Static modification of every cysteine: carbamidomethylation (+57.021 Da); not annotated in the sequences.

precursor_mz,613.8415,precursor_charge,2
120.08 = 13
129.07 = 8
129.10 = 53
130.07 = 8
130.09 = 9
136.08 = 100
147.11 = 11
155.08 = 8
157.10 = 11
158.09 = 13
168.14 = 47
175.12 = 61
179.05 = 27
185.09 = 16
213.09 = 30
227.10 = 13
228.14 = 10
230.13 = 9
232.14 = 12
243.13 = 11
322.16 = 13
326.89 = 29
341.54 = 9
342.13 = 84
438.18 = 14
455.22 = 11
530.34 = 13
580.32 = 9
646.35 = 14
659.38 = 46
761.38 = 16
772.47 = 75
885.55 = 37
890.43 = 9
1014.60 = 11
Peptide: DPEIIEQVKR - near certain
Modified residues: none
Calculated mass: 1225.6667 Da
Mass error: +1.5 ppm
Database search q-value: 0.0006
Stretches of unproven order: D1-P2, Q7-K9
Fragment ions: 342.13: b3 | 772.47: y6 | 175.12: y1 | 659.38: y5 | 885.55: y7 | 213.09: b2 | 185.09: a2 | 158.09: y1-NH3 | 227.10: internal-PE | 530.34: y4 | 455.22: b4 | 1014.60: y8 | 243.13: internal-EI | 228.14: internal-QV

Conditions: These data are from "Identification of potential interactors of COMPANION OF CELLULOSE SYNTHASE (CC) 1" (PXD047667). The sample was prepared from Arabidopsis thaliana. The sample: material: seedlings; time: 10 days growth; medium: liquid half-strength Murashige and Skoog with 1% sucrose; extract: microsomal fraction, anti-GFP immunoprecipitation. The protease used was trypsin. Instrument used: Q Exactive HF. Fragmentation used: HCD.